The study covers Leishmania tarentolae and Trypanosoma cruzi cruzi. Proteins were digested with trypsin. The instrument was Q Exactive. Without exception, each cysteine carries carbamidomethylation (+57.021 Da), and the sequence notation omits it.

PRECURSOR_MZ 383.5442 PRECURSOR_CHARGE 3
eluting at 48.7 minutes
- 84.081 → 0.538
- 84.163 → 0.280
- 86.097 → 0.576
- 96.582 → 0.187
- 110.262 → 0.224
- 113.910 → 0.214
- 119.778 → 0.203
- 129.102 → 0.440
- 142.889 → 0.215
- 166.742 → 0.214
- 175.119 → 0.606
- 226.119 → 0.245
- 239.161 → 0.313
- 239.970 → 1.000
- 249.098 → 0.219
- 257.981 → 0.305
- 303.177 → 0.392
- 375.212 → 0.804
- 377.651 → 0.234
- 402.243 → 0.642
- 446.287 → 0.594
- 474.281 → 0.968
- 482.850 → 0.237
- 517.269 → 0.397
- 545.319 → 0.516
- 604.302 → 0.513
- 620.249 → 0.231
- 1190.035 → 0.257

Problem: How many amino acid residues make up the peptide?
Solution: Its length is 10 residues.

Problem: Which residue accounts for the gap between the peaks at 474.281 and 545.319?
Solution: The gap amounts to 71.038; the matching residue is alanine (A) at residue mass 71.037.

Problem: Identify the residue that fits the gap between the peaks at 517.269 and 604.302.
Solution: The step is 87.033; serine (S) has residue mass 87.032 and matches it.

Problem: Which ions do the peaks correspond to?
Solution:
175.119 y1 +R
303.177 y2 +Q
402.243 y3 +V
517.269 y4 +D
604.302 y5 +S
375.212 b3 +RFA
474.281 b4 +V
545.319 b5 +A
446.287 a4

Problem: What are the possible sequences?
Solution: RFAVASDVQR (0.99)

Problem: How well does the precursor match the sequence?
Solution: We calculate m/z 383.5439, so the error is +0.8 ppm.

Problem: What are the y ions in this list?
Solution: y1, y2, y3, y4 and y5.

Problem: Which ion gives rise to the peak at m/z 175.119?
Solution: The ion y1 accounts for m/z 175.119: the last residue (R), charge 1+.

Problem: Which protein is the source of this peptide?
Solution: Putative trifunctional enzyme alpha subunit, mitochondrial-like protein (C4B63_8g301, A0A2V2VWN4, Trypanosoma cruzi), residues 650 to 659 (not unique: other genes encoding it, 4).